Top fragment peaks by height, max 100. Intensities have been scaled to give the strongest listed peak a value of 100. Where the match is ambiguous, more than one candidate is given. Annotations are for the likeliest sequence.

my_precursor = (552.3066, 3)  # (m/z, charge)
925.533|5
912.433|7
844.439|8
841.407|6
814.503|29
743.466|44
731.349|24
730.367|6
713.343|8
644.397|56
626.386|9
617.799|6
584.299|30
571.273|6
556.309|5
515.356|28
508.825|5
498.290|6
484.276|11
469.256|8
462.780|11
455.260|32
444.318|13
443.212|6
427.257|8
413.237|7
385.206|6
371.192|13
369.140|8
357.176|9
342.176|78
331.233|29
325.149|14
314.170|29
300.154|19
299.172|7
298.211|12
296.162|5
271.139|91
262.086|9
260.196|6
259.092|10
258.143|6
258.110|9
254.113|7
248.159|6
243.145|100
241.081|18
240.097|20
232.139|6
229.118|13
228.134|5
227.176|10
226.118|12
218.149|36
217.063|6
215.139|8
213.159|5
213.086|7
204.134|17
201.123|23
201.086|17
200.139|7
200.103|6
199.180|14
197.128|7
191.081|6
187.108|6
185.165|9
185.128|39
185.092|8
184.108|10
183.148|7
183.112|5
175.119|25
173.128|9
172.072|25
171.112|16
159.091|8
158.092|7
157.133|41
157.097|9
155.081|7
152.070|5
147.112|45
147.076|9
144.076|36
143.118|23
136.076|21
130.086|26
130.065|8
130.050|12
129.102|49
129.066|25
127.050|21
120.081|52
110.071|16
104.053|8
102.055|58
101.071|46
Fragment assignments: {"y1": 147.112, "y2": 218.149, "y3": 331.233, "y4": 444.318, "y5": 515.356, "y6": 644.397, "y7": 743.466, "y8": 814.503, "b1": 172.072, "b2": 271.139, "b3": 342.176, "b4": 455.260, "b5": 584.299, "b6": 713.343, "b7": 841.407, "b8": 912.433, "y1-H2O": 129.102, "y1-NH3": 130.086, "y2-H2O": 200.139, "y2-NH3": 201.123, "y6-H2O": 626.386, "y9-NH3": 925.533, "y9-H2O 2+": 462.780, "b2-NH3": 254.113, "b3-NH3": 325.149, "a1": 144.076, "a2": 243.145, "a5": 556.309, "internal-VA-CO": 143.118, "internal-AL-CO": 157.133, "internal-VA": 171.112, "internal-AL": 185.128, "internal-LL-CO": 199.180, "internal-QA": 200.103, "internal-EA": 201.086, "internal-LL": 227.176, "internal-VE": 229.118, "internal-EQ-H2O": 240.097, "internal-EE-H2O": 241.081, "internal-EQ": 258.110, "internal-EE": 259.092, "internal-ALE-H2O": 296.162, "internal-ALL": 298.211, "internal-QAV": 299.172, "internal-AVE": 300.154, "internal-ALE": 314.170, "internal-AVEA": 371.192, "internal-VALE": 413.237, "internal-EALL": 427.257, "internal-ALEE": 443.212, "imm Q": 101.071, "imm E": 102.055}
Putative IDs:
#1 [Carbamidomethyl]-NVALEEQAVEALLAK (probable, 85%)
Modified residues: carbamidomethylation on the N-terminus; Mass error: +2.5 ppm; Bond coverage: 14 of 14; Precursor neutral mass: 1653.898 Da; Order not fixed by the main ion series: none

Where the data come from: The digesting enzyme was trypsin. Spectra from Q Exactive HF, fragmentation method HCD.